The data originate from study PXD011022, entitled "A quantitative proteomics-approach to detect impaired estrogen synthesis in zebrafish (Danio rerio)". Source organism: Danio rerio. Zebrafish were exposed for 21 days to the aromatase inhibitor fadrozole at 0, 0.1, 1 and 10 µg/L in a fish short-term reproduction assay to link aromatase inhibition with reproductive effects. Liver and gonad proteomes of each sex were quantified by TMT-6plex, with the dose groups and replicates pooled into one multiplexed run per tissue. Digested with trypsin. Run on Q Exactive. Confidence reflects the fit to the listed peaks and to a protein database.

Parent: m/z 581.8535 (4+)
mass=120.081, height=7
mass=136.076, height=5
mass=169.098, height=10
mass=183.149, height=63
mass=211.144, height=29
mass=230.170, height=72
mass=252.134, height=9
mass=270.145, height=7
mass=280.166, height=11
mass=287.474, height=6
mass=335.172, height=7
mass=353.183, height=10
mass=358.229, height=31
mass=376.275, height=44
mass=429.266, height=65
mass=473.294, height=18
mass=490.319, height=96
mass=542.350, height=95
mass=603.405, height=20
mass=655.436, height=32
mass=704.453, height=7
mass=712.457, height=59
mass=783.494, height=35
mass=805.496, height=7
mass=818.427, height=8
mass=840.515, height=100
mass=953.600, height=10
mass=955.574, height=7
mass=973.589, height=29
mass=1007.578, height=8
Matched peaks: 376.275 y1 +K(tmt); 490.319 y2 +N; 603.405 y3 +I; 704.453 y4 +T; 805.496 y5 +T; 973.589 y7 +PA; 358.229 b1 +(tmt)-Q; 429.266 b2 +A; 542.350 b3 +L; 655.436 b4 +L; 712.457 b5 +G; 783.494 b6 +A; 840.515 b7 +G; 953.600 b8 +L; 473.294 y2-NH3; 955.574 y7-H2O; 169.098 int PA; 183.149 int LP-CO; 211.144 int LP; 252.134 int TPA-H2O; 270.145 int TPA; 230.170 tag ion
Candidate peptides:
1. (tmt)-QALLGAGLPLSTPATTINK(tmt), 0.99
Elemental formula: C99[13C]8H184N24[15N]2O30
Mass error: -1.4 ppm
Bond coverage: 14 of 18
Protein match: Acetyl-CoA acetyltransferase, mitochondrial (acat1, Q6AZA0)
Position in protein: 99-117
Protein's organism: Danio rerio
Precursor neutral mass: 2323.385 Da
Order not fixed by the main ion series: P9-T12, P13-A14